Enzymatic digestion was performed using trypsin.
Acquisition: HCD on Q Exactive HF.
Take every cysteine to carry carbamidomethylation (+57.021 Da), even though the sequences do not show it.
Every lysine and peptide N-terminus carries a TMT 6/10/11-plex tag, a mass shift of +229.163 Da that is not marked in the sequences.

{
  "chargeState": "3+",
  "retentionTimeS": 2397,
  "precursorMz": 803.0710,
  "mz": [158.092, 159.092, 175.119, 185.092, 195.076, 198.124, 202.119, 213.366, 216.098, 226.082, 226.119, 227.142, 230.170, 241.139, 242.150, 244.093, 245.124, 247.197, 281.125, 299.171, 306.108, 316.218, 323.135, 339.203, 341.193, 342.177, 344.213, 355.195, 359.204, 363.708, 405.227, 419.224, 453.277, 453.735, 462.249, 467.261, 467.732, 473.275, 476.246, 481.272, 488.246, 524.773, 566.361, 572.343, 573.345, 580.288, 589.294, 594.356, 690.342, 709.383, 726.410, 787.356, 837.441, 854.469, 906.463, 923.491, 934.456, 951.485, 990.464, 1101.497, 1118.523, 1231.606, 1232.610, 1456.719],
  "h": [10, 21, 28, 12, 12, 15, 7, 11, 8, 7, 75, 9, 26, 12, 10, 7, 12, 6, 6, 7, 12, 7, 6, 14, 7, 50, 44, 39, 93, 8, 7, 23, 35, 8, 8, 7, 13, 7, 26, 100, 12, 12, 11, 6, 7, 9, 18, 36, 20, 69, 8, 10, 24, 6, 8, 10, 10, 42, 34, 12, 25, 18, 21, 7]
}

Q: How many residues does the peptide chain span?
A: Residue count: 18.

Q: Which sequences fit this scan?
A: NHLDQNPQLQWNTTEPSR 0.99

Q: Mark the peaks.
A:
- y1+ +R, 175.119
- y3+ +PS, 359.204
- y4+ +E, 488.246
- y5+ +T, 589.294
- y6+ +T, 690.342
- y8+ +WN, 990.464
- y9+ +Q, 1118.523
- y10+ +L, 1231.606
- y12+ +PQ, 1456.719
- b1+ +N, 344.213
- b2+ +H, 481.272
- b2++, 241.139
- b3+ +L, 594.356
- b4+ +D, 709.383
- b4++, 355.195
- b5+ +Q, 837.441
- b5++, 419.224
- b6+ +N, 951.485
- b6++, 476.246
- b7++ +P, 524.773
- y1-NH3+, 158.092
- y2-NH3+, 245.124
- y3-H2O+, 341.193
- y3-NH3+, 342.177
- y7-NH3+, 787.356
- y9-NH3+, 1101.497
- b6-NH3+, 934.456
- b6-NH3++, 467.732
- b8-NH3++, 580.288
- a1+, 316.218
- a2+, 453.277
- a3+, 566.361
- a6+, 923.491
- int. PS, 185.092
- int. PQ-CO, 198.124
- int. NT, 216.098
- int. PQ, 226.119
- int. QL, 242.150
- int. DQ, 244.093
- int. PQL, 339.203
- int. PQLQ, 467.261
- imm(W), 159.092
- intact tag, 230.170
- y10+ iso1, 1232.610

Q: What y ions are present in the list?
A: y1, y3, y4, y5, y6, y8, y9, y10 and y12.

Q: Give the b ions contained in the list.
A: b1, b2, b3, b4, b5, b6 and b7.

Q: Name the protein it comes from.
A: Gamma-aminobutyric acid type B receptor subunit 2 (Gabbr2, Q80T41), residues 855 to 872.